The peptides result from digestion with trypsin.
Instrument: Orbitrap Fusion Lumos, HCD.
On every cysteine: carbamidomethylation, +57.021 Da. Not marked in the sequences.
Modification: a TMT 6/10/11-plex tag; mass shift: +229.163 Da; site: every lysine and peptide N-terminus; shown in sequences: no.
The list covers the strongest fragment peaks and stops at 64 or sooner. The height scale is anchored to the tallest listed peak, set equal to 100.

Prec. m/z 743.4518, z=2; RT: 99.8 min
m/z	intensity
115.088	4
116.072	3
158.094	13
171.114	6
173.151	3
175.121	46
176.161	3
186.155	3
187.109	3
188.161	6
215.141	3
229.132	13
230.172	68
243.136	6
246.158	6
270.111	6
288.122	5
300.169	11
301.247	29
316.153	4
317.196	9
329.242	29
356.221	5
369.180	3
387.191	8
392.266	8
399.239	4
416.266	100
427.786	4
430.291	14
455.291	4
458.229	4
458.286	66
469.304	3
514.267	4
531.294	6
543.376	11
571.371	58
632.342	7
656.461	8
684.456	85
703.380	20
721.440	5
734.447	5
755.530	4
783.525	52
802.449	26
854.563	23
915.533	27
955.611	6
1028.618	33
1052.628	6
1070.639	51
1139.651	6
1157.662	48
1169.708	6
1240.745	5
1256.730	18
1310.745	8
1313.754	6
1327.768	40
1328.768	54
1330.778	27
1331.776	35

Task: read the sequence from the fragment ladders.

The precursor at m/z 743.4518 with charge 2+ has a neutral mass of 1484.889 Da.

y series (read from the C-terminus; start 19.018, water plus a proton):
y1 175.121: +156.103 = R
y2 246.158: +71.037 = A
y3 317.196: +71.038 = A
y4 416.266: +99.070 = V
y5 531.294: +115.028 = D
y6 632.342: +101.048 = T
y7 703.380: +71.038 = A
y8 802.449: +99.069 = V
y9 915.533: +113.084 = L/I
y10 1028.618: +113.085 = L/I
y11 1157.662: +129.044 = E
From the final y ion to the full peptide (MH+): 328.23 = V with the terminal +229.16

In the b series, reading runs from the N-terminus and begins at a proton (1.007):
b1 329.242: +328.235 = V with the terminal +229.16
b2 458.286: +129.044 = E
b3 571.371: +113.085 = L/I
b4 684.456: +113.085 = L/I
b5 783.525: +99.069 = V
b6 854.563: +71.038 = A
b7 955.611: +101.048 = T
b8 1070.639: +115.028 = D
b9 1169.708: +99.069 = V
b10 1240.745: +71.037 = A
From the last b ion to the whole peptide (MH+, less water): 227.14 = maybe A + R, or L/I + N, or Q + V; order not shown

The peptide in the match is VELLVATDVAAR, at 1484.877 Da by calculation. The ladders do not distinguish L from I.

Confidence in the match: firm
Explained peaks: 175.12: y1 +R | 246.16: y2 +A | 317.20: y3 +A | 416.27: y4 +V | 531.29: y5 +D | 632.34: y6 +T | 703.38: y7 +A | 802.45: y8 +V | 915.53: y9 +L | 1028.62: y10 +L | 1157.66: y11 +E | 329.24: b1 +V | 458.29: b2 +E | 571.37: b3 +L | 684.46: b4 +L | 783.53: b5 +V | 854.56: b6 +A | 955.61: b7 +T | 1070.64: b8 +D | 1169.71: b9 +V | 1240.75: b10 +A | 158.09: y1-NH3 | 229.13: y2-NH3 | 300.17: y3-NH3 | 399.24: y4-NH3 | 514.27: y5-NH3 | 1139.65: y11-H2O | 1052.63: b8-H2O | 301.25: a1 | 430.29: a2 | 543.38: a3 | 656.46: a4 | 755.53: a5 | 734.45: precursor-H2O(2+) | 171.11: VA internal | 215.14: EL-CO internal | 243.14: EL internal | 270.11: ATD-H2O internal | 288.12: ATD internal | 316.15: TDV internal | 356.22: ELL internal | 387.19: VATD internal | 455.29: ELLV internal | 230.17: whole tag